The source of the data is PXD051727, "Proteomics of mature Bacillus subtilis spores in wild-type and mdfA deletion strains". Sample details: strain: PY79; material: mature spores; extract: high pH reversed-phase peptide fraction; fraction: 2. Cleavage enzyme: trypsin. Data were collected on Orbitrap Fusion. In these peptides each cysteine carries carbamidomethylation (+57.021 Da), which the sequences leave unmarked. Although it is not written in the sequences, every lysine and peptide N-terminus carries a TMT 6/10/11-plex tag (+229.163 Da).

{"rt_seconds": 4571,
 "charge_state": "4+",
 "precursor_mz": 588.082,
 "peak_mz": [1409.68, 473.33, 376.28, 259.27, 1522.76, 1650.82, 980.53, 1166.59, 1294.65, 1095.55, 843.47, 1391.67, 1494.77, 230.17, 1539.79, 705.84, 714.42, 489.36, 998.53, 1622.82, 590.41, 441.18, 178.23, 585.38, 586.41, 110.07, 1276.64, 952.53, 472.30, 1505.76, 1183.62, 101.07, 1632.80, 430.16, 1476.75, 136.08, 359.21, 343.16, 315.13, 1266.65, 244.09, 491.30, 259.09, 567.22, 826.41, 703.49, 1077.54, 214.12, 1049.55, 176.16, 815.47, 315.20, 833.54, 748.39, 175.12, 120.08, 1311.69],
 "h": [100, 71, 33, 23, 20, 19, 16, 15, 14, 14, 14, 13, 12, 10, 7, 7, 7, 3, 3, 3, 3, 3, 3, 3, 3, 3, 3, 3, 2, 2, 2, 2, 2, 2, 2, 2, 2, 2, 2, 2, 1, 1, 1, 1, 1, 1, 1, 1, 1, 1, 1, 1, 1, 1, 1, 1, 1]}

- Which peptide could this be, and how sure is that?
  1. ELLEEHN[Deamidated]AQDIQIIPK, 0.98

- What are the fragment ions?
  - 101.07: imm. Q
- 110.07: imm. H
- 230.17: cleaved tag
- 244.09: int. QD
- 259.09: int. EE
- 315.13: int. N[Deamidated]AQ
- 359.21: b(1)
- 376.28: y(1)
- 430.16: int. N[Deamidated]AQD
- 472.30: b(2)
- 473.33: y(2)
- 585.38: b(3)
- 586.41: y(3)
- 714.42: b(4)
- 815.47: a(5)
- 843.47: b(5)
- 952.53: a(6)
- 980.53: b(6)
- 1077.54: b(7)-H2O
- 1095.55: b(7)
- 1166.59: b(8)
- 1266.65: a(9)
- 1276.64: b(9)-H2O
- 1294.65: b(9)
- 1391.67: b(10)-H2O
- 1409.68: b(10)
- 1494.77: a(11)
- 1522.76: b(11)
- 1622.82: a(12)
- 1632.80: b(12)-H2O
- 1650.82: b(12)

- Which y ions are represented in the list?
  y1, y2 and y3.

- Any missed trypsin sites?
  No missed cleavages.

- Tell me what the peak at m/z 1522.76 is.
  The ion b(11) accounts for m/z 1522.76: the first 11 residues (ELLEEHNAQDI), charge 1+.

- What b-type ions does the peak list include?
  b1, b2, b3, b4, b5, b6, b7, b8, b9, b10, b11 and b12.